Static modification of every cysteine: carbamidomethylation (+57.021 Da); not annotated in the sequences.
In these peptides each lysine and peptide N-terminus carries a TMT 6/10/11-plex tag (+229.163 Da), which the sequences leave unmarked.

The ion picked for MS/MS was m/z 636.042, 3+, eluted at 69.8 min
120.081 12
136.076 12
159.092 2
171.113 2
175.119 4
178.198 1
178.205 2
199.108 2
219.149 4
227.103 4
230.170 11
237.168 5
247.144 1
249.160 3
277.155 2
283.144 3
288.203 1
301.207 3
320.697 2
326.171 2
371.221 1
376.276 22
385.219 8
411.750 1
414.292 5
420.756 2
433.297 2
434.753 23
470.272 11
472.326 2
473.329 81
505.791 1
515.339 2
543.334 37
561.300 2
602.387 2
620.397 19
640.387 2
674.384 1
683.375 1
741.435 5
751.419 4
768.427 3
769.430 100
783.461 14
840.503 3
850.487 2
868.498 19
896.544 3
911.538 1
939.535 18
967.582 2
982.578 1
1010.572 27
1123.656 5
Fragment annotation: 376.28 [y1], 473.33 [y2], 237.17 [y2++], 620.40 [y3], 783.46 [y4], 896.54 [y5], 967.58 [y6], 301.21 [b1], 414.29 [b2], 543.33 [b3], 640.39 [b4], 769.43 [b5], 868.50 [b6], 939.54 [b7], 1010.57 [b8], 1123.66 [b9], 602.39 [y3-H2O], 751.42 [b5-H2O], 850.49 [b6-H2O], 515.34 [a3], 741.44 [a5], 840.50 [a6], 911.54 [a7], 982.58 [a8], 171.11 [int VA], 199.11 [int EP-CO], 227.10 [int EP], 249.16 [int LY-CO], 277.16 [int LY], 326.17 [int PEV], 120.08 [immonium F], 136.08 [immonium Y], 230.17 [tag ion]
Potential peptides:
1. ALEPEVAALYFPK, 0.99
Mods: only the fixed ones; Chemical formula: C86[13C]8H146N16[15N]2O23; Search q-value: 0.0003; Precursor neutral mass: 1905.104 Da

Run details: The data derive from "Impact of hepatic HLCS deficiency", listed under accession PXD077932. Sample species: Mus musculus. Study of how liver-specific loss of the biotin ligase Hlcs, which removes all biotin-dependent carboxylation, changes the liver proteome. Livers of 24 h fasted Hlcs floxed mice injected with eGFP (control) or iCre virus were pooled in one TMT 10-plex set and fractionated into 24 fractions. The sample: run type: fraction series; material: liver; genotype: Hlcs floxed; time: 24 h fasted; tmt mix: eGFP-injected control and iCre-injected Hlcs liver knockout; fraction: 8. The peptides come from proteins digested with trypsin. Setup: Orbitrap Fusion Lumos, HCD.